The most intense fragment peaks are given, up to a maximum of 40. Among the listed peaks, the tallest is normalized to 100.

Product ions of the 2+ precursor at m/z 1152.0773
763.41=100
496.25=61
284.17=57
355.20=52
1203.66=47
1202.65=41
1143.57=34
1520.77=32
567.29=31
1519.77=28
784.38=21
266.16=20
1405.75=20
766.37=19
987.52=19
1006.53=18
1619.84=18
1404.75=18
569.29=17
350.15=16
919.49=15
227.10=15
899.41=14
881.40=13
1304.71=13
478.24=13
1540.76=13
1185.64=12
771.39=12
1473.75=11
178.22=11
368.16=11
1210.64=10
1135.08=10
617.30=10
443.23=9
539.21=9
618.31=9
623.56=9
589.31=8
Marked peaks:
y2 284.17
y4 496.25
y5 567.29
y7 763.41
y9 919.49
y10 1006.53
y12 1202.65
y14 1404.75
y15 1519.77
b7 784.38
b8 899.41
b15 1540.76
y2-H2O 266.16
y4-H2O 478.24
y12-NH3 1185.64
b5-H2O 539.21
b7-H2O 766.37
b8-H2O 881.40
precursor-NH3(2+) 1143.57
PE internal 227.10
PDH internal 350.15
PEK internal 355.20
PEKVD internal 569.29
PVAPDH internal 617.30
y12 isotope 1203.66
y14 isotope 1405.75
y15 isotope 1520.77
Match: ENSPEKVDTTPVSGVPVAPDHK - fairly confident
Modified residues: none | Molecular formula: C99H159N27O36 | Error: -1.8 ppm | Species: Flavobacterium johnsoniae

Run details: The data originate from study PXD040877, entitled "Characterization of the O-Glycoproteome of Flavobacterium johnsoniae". The sample was prepared from Flavobacterium johnsoniae UW101. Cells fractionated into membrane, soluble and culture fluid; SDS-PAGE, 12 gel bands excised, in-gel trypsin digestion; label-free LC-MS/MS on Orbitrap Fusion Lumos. Conditions of this sample: strain: UW101; extract: SDS-PAGE gel bands, trypsin digest. Digestion of the proteins employed trypsin. The peptides were measured on Orbitrap Fusion Lumos.